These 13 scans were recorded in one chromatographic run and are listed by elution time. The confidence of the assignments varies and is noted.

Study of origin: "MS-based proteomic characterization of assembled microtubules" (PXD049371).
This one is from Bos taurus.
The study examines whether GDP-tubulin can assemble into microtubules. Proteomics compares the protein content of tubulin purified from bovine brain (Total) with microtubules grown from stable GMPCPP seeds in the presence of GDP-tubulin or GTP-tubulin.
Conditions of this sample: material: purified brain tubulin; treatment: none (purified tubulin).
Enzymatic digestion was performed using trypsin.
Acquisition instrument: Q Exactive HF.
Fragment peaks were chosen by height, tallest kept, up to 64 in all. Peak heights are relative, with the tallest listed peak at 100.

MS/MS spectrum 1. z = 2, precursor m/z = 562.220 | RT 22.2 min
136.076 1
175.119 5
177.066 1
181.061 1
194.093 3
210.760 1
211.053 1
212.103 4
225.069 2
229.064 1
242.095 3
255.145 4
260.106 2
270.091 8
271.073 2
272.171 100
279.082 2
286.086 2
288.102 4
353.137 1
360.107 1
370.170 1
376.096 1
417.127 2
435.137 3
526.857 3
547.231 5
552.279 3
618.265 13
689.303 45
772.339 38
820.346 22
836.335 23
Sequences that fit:
- [Acetyl]-NMM[Oxidation]AAC[Carbamidomethyl]DPR | favoured
Ion assignments:
175.119	y1
255.145	y2-17
260.106	a2
270.091	b2-18
271.073	b2-17
272.171	y2
279.082	int. MM[Oxidation]
288.102	b2
370.170	y3-17
417.127	b3-18
435.137	b3
547.231	y4
618.265	y5
689.303	y6
772.339	y7-64
836.335	y7

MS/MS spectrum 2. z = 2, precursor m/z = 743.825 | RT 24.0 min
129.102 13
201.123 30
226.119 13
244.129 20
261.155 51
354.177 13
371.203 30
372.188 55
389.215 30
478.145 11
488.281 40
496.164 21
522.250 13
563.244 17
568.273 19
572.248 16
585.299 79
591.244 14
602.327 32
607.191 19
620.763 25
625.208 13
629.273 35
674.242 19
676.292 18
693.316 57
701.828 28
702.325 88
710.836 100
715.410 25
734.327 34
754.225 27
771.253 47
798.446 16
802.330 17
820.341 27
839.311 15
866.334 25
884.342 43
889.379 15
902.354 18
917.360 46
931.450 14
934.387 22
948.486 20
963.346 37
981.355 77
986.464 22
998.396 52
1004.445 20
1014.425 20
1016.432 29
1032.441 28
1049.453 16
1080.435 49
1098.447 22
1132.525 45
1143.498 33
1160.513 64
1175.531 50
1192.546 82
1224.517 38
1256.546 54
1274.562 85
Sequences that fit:
- EVDEQM[Oxidation]LNVQNK, carrying an aluminium ion in place of three protons (+23.958 Da) at an undetermined site | probable
Ion assignments:
129.102	y1-18
201.123	a2
244.129	y2-17
261.155	y2
371.203	y3-18
372.188	y3-17
389.215	y3
488.281	y4
496.164	int. VDE[Cation:Al]Q
563.244	y9-18^2
572.248	y9^2
585.299	y5-17
602.327	y5
607.191	b5-18
620.763	y10-18^2
625.208	b5
715.410	y6
754.225	b6-18
798.446	y7-64
981.355	b8-18
1080.435	b9-18
1098.447	b9
1143.498	y9

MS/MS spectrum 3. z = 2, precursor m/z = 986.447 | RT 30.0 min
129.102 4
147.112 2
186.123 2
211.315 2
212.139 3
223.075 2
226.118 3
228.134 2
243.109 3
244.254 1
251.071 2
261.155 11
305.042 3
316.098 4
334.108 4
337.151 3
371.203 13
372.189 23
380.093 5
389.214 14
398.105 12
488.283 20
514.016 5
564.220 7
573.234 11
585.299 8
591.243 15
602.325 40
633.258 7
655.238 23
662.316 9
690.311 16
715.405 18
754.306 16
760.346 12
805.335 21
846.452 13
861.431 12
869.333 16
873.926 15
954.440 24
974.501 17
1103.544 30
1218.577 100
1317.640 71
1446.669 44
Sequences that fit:
- M[Dioxidation]SM[Oxidation]KEVDEQMLNVQNK | probable
PTMs: dioxidation on M1 and oxidation on M3
Theoretical neutral mass: 1970.8747 Da
Share of listed intensity explained: 85%
Bond coverage: 14 of 15
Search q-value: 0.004
Ion assignments:
129.102	y1-18
147.112	y1
223.075	a2
228.134	int. LN
243.109	int. QN
251.071	b2
261.155	y2
371.203	y3-18
372.189	y3-17
380.093	b3-18
389.214	y3
398.105	b3
488.283	y4
585.299	y5-17
591.243	b5-64
602.325	y5
655.238	b5
690.311	b6-64
715.405	y6
754.306	b6
805.335	b7-64
846.452	y7
869.333	b7
954.440	precursor-64^2
974.501	y8
1103.544	y9
1218.577	y10
1317.640	y11
1446.669	y12

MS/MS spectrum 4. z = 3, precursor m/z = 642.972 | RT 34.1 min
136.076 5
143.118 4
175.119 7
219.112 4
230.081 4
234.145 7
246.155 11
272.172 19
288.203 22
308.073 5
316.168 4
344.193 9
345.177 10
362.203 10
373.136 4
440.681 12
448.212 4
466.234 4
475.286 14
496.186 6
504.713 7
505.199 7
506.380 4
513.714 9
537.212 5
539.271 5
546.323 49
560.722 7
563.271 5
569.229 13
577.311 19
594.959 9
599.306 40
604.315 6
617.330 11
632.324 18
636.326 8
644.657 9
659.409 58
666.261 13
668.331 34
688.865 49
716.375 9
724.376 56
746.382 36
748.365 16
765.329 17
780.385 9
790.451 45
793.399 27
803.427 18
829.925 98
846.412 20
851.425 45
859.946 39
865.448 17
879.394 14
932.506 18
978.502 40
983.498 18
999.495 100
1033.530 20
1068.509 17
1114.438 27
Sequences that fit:
- [Carbamyl]-MSM[Oxidation]KEVDEQMLAIQSK | uncertain
- [Carbamyl]-M[Oxidation]SMKEVDEQMLAIQSK | outside chance
Positional isomers that this scan does not fully resolve.
Ion assignments (first sequence):
234.145	y2
316.168	int. MLA
344.193	y3-18
345.177	y3-17
362.203	y3
373.136	int. DEQ
440.681	b7^2
475.286	y4
505.199	b8^2
537.212	b4
546.323	y5
560.722	b9-17^2
569.229	b9^2
659.409	y6
666.261	b5
765.329	b6
790.451	y7

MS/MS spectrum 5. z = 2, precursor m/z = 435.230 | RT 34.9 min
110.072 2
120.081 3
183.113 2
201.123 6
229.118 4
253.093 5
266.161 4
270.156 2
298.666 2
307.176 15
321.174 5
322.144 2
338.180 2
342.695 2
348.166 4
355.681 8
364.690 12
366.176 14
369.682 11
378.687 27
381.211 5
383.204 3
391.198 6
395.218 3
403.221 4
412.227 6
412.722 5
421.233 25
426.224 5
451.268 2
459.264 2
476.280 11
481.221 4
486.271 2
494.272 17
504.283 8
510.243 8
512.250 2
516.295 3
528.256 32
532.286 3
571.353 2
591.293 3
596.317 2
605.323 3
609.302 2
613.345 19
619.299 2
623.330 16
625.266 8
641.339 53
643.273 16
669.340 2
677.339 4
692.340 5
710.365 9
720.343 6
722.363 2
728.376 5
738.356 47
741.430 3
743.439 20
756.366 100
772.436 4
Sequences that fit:
- LDLM[Oxidation]YAK | uncertain
Ion assignments:
201.123	a2
229.118	b2
321.174	y5^2
369.682	y6-18^2
378.687	y6^2
426.224	precursor-18^2
510.243	y4-18
528.256	y4
641.339	y5
738.356	y6-18
756.366	y6

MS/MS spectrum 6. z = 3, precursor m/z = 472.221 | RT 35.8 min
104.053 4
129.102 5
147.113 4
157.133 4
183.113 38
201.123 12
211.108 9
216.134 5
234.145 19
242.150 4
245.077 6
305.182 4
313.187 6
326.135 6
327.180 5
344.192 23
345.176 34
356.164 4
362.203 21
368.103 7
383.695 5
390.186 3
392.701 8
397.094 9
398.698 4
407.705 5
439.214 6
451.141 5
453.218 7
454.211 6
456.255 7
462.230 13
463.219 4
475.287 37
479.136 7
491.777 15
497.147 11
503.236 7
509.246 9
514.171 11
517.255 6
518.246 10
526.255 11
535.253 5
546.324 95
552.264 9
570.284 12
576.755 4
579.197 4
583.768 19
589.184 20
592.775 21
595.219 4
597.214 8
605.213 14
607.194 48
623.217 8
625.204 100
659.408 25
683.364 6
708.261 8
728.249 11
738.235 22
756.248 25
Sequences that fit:
- EVDEQMLAIQSK plus an aluminium ion in place of three protons (+23.958 Da), site not determined | probable
Source protein: Tubulin beta-3 chain (TUBB3, Q2T9S0)
Ion assignments:
104.053	imm M
129.102	y1-18
147.113	y1
201.123	a2
211.108	b2-18
216.134	y2-18
234.145	y2
242.150	int. IQ
313.187	int. AIQ
344.192	y3-18
345.176	y3-17
362.203	y3
368.103	b3
397.094	int. D[Cation:Al]EQ
475.287	y4
479.136	b4-18
497.147	b4
546.324	y5
607.194	b5-18
625.204	b5
659.408	y6
728.249	a6
738.235	b6-18
756.248	b6

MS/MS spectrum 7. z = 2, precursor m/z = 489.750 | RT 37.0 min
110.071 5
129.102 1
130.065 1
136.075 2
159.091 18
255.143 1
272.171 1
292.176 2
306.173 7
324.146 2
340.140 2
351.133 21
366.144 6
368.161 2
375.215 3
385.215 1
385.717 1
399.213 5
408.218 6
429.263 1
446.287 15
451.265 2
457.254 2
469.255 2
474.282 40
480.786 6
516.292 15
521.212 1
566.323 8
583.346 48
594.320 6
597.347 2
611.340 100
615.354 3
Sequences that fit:
- RAFVHWY | probable
PTMs: none
Theoretical neutral mass: 977.4872 Da
Share of listed intensity explained: 75%
Bond coverage: 4 of 6
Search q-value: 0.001
Termini: one end was not made by the enzyme
Ion assignments:
110.071	imm H
136.075	imm Y
159.091	imm W
306.173	b5^2
324.146	int. HW
368.161	y2
375.215	b3
399.213	b6^2
446.287	a4
457.254	b4-17
474.282	b4
583.346	a5
594.320	b5-17
611.340	b5

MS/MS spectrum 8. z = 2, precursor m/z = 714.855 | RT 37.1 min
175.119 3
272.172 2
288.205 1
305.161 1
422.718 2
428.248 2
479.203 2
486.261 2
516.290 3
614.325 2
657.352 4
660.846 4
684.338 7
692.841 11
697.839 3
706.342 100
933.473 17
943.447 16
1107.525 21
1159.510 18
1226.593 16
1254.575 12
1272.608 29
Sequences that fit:
- RISEQFSAM[Carbamidomethyl]FR | favoured
Ion assignments:
175.119	y1
305.161	y2-17
486.261	b4
614.325	b5
706.342	precursor-17^2
943.447	y7
1107.525	b9
1159.510	y9
1226.593	a10
1254.575	b10
1272.608	y10

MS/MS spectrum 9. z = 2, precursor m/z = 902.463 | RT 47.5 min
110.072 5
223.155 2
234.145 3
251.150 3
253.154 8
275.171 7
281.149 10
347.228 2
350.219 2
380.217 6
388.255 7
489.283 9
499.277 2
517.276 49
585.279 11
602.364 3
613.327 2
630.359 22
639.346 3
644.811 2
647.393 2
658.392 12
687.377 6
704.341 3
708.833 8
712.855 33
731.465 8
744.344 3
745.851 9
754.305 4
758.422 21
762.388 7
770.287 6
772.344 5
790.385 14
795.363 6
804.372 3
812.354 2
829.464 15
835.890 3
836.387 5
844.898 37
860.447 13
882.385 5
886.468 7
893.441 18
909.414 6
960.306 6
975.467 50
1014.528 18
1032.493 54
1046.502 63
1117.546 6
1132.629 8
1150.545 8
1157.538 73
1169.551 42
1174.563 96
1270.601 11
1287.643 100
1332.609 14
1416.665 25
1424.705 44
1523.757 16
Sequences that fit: unidentified

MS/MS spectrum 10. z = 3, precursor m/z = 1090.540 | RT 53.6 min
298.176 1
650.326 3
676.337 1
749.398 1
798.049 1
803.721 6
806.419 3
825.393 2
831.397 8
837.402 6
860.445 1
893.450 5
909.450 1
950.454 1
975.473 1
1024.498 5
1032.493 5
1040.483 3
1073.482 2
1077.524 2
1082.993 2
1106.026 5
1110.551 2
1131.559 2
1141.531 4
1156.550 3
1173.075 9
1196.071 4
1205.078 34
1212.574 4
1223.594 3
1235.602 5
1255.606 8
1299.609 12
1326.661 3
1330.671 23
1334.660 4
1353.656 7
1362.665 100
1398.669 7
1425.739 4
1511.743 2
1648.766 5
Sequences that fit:
- PATTPAM[Oxidation]RPSSAAPTSAPQTRSVSPRSEVC[Carbamidomethyl]R | uncertain
- GFSTASATTP[Oxidation]ATSRSRFSSASVTHSPAGSGGLGR | outside chance
Ion assignments (first sequence):
825.393	b8-17
1131.559	b23-18^2
1223.594	b25-18^2
1255.606	b13
1334.660	b14-18

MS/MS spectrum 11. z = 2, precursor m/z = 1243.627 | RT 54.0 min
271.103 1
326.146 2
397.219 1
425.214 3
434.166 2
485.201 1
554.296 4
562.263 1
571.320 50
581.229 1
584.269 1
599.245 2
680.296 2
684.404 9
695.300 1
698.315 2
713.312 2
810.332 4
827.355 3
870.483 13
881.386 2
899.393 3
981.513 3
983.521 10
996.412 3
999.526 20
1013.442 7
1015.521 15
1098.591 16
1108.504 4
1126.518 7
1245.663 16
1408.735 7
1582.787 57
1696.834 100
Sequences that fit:
- M[Oxidation]LSVQSKNSSYFVEWIPNNVK | probable
PTMs: oxidation on M1
Theoretical neutral mass: 2485.2311 Da
Share of listed intensity explained: 80%
Bond coverage: 9 of 20
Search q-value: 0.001
Source protein: Tubulin beta-4A chain (TUBB4A, Q3ZBU7)
Termini: one end was not made by the enzyme
Ion assignments:
326.146	int. PNN
425.214	int. PNNV
485.201	int. SSYF
554.296	y5-17
562.263	int. FVEW
571.320	y5
684.404	y6
870.483	y7
981.513	y8-18
999.526	y8
1098.591	y9
1245.663	y10
1408.735	y11
1582.787	y13
1696.834	y14

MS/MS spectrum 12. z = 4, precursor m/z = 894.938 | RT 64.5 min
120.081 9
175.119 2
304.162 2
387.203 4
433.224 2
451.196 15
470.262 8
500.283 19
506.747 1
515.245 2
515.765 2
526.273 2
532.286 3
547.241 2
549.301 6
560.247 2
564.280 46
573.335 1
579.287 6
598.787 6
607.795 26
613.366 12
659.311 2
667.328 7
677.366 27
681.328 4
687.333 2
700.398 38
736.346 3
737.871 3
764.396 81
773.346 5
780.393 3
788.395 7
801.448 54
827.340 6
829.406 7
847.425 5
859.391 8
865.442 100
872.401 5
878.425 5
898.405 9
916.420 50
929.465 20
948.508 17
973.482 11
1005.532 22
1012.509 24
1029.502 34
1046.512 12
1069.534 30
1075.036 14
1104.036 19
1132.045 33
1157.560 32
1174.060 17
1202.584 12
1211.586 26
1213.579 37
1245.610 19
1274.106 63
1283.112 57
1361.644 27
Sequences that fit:
- [Acetyl]-KLADQC[Carbamidomethyl]TGLQGFLVFHSFGGGTGSGFTSLLM[Oxidation]ER | favoured
Ion assignments:
120.081	imm F
175.119	y1
304.162	y2
433.224	y7^2
451.196	y3
470.262	b4
500.283	y4-64
506.747	b9-17^2
526.273	y9-18^2
564.280	y4
579.287	b10^2
598.787	b11-18^2
607.795	b11^2
613.366	y5-64
677.366	y5
681.328	b12^2
700.398	y6-64
737.871	b13^2
764.396	y6
788.395	y22^3
801.448	y7-64
847.425	y7-18
859.391	b7
865.442	y7
898.405	b8-18
916.420	b8
929.465	b16^2
948.508	y8-64
1005.532	y9-64
1012.509	y8
1029.502	b9
1046.512	b18^2
1069.534	y9
1075.036	b19^2
1132.045	b21^2
1157.560	b10
1174.060	b22-17^2
1202.584	b23-17^2
1213.579	y11
1245.610	b24-18^2
1274.106	b25-18^2
1283.112	b25^2
1361.644	b12

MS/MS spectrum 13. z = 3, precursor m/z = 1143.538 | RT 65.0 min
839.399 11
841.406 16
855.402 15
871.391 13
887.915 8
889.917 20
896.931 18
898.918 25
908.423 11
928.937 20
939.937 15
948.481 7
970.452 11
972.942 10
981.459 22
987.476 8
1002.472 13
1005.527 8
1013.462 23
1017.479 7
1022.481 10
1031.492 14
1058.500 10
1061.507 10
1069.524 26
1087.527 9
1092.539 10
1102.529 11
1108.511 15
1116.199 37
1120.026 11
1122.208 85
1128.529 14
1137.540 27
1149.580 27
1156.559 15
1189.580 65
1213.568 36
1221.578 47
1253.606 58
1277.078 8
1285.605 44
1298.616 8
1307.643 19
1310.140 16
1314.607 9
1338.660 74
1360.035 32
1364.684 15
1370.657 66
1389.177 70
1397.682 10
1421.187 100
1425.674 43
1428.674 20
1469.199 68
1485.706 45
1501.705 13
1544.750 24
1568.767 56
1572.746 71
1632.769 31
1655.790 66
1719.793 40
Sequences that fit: no confident match